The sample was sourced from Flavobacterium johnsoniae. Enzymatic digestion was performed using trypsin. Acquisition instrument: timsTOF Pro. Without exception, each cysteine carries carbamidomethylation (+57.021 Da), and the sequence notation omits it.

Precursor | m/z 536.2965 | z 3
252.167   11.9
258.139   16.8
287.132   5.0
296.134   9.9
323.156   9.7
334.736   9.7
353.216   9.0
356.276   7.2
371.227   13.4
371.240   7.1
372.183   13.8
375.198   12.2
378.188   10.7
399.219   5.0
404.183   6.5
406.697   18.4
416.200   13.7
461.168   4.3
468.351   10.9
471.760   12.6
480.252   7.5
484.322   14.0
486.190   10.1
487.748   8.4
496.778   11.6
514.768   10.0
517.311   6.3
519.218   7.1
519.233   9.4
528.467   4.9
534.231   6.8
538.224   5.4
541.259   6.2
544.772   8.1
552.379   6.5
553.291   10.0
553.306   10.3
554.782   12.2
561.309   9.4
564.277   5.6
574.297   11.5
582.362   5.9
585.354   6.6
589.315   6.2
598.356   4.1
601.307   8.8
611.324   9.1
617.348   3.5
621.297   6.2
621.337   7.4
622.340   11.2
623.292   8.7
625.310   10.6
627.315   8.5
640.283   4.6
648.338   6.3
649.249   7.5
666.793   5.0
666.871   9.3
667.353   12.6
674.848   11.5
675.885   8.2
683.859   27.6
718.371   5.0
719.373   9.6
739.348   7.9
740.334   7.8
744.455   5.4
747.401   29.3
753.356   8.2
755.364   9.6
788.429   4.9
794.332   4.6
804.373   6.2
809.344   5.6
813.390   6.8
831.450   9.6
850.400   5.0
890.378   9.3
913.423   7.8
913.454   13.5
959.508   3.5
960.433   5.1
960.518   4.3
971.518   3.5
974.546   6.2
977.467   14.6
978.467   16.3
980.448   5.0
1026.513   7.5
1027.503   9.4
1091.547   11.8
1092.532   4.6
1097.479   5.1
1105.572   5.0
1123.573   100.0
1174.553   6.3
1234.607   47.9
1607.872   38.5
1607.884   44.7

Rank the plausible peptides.
IKIEPITGHDLDQK (confidence 0.95)

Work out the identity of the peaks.
755.36 y6 | 378.19 y6(2+) | 406.70 y7(2+) | 913.42 y8 | 1026.51 y9 | 1123.57 y10 | 747.40 y13(2+) | 484.32 b4 | 666.87 b12(2+) | 372.18 y3-H2O | 1105.57 y10-H2O | 553.29 y10-H2O(2+) | 1234.61 y11-H2O | 674.85 y12-NH3(2+) | 296.13 int(TGH) | 353.22 int(KIE-H2O) | 371.23 int(KIE) | 621.30 int(PITGHD)

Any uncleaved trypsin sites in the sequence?
Missed after K2; count 1.

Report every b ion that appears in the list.
b4 and b12.

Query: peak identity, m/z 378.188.
What appears at m/z 378.188 is y6(2+), namely the last 6 residues (HDLDQK), charge 2+.